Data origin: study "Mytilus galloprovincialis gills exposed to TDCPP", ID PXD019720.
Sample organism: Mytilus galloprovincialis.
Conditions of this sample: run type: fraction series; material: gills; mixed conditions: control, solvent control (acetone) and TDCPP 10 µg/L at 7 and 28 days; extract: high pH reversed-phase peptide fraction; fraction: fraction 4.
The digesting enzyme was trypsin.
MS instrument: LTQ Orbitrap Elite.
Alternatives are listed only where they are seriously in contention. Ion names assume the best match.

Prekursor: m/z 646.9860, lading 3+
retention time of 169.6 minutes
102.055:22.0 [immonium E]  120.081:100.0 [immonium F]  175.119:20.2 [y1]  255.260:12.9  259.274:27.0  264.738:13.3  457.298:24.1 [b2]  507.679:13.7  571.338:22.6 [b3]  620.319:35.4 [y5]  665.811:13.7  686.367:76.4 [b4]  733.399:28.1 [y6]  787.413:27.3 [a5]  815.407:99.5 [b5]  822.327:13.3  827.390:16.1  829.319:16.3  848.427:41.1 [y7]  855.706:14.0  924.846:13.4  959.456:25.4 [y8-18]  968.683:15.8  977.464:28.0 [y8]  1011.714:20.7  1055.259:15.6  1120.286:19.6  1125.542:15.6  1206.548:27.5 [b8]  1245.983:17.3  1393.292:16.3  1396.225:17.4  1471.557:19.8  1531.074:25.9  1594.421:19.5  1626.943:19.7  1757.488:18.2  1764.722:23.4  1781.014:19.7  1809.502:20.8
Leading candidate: (+229.16)-INNDEFEDLTNVMR
Probability: 99%
Modified residues: a TMT 6/10/11-plex tag on the N-terminus
Molecular formula: C79[13C]4H132N21[15N]O29S
Monoisotopic mass: 1937.9356 Da
Matched intensity: 56%
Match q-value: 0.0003
Neutral mass: 1937.936 Da
Stretches of unproven order: I1-N2, T10-M13